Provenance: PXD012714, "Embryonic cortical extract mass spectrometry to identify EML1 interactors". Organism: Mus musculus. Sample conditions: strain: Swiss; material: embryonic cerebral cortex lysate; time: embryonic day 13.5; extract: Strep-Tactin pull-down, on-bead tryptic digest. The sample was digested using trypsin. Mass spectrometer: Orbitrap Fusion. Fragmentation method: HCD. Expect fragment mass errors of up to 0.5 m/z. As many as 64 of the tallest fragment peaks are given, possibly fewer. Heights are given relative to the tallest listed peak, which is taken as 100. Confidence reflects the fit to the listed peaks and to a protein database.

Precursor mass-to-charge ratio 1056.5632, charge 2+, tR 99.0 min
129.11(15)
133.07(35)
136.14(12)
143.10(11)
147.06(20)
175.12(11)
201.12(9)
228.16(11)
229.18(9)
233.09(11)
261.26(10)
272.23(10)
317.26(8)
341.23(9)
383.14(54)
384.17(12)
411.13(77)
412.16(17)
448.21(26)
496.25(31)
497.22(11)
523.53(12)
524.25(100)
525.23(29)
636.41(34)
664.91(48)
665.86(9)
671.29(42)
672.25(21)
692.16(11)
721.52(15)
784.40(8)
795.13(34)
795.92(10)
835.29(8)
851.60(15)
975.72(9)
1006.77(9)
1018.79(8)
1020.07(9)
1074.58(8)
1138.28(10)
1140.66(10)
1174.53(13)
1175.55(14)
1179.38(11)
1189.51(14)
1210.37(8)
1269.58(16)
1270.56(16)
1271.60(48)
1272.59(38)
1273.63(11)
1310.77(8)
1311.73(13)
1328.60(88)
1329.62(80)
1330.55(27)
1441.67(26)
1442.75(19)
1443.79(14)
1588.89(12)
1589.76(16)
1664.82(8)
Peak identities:
147.06 y1
317.26 y3
448.21 y4
1174.53 y11
1271.60 y12
636.41 y12^2
1328.60 y13
664.91 y13^2
1441.67 y14
721.52 y14^2
1588.89 y15
795.13 y15^2
851.60 y16^2
411.13 b4
524.25 b5
671.29 b6
784.40 b7
1664.82 b16
129.11 y1-H2O
1310.77 y13-H2O
383.14 a4
496.25 a5
412.16 b4 M+1
525.23 b5 M+1
672.25 b6 M+1
1272.59 y12 M+1
1329.62 y13 M+1
1442.75 y14 M+1
Likeliest peptide: [-17.0265]-QEGIIFIGPPSSAIRDMGIK - probable, 90%
Modifications: cyclisation to pyroglutamate on the N-terminus
Elemental formula: C95H154N24O28S
Error: +1.6 ppm
Matched intensity: 68%
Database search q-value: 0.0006
Protein match: Methylcrotonoyl-CoA carboxylase subunit alpha, mitochondrial (Mccc1, Q99MR8)
Order not shown by the fragments: Q1-I4, P10-D16, G18-I19